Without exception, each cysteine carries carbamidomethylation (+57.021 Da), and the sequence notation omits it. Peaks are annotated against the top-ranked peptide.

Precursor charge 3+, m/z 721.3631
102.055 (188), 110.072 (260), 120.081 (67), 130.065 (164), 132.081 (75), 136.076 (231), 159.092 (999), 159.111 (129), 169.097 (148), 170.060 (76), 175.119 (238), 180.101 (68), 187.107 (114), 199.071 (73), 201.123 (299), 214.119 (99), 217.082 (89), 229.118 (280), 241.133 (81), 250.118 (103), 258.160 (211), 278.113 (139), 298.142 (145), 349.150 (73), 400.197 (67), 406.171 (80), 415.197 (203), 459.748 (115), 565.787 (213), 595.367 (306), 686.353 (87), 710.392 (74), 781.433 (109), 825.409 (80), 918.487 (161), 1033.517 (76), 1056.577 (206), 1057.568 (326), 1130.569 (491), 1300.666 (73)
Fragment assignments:
175.119: y1 +R
595.367: y5
710.392: y6 +D
781.433: y7 +A
918.487: y8 +H
459.748: y8++
1033.517: y9 +D
1130.569: y10 +P
565.787: y10++
1300.666: y12 +GL
686.353: y13++ +A
229.118: b2 +VE
415.197: b3 +W
201.123: a2
214.119: int VN
250.118: int NY-CO
278.113: int NY
349.150: int NYA
400.197: int WVN
406.171: int NYAG
102.055: imm(E)
110.072: imm(H)
136.076: imm(Y)
159.092: imm(W)
Candidate: VEWVNYAGLPDHADHALVR
Match probability: 0.99
Elemental formula: C98H144N28O28
Calculated monoisotopic mass: 2161.0705 Da
Precursor mass error: -1.4 ppm
Intensity explained: 71%
Cleavages seen: 11 of 18
From protein: O-acetylhomoserine aminocarboxypropyltransferase (L490_0814, A0ABR4RHG6)
Residues: 319-337
Species: Bordetella bronchiseptica
Neutral mass: 2161.067 Da

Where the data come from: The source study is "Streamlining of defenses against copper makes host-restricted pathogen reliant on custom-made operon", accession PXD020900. The sample was obtained from Bordetella bronchiseptica. Conditions of this sample: material: cells; medium: Stainer-Scholte medium. Protease for the digest: trypsin. The experiment used Q Exactive as its mass spectrometer.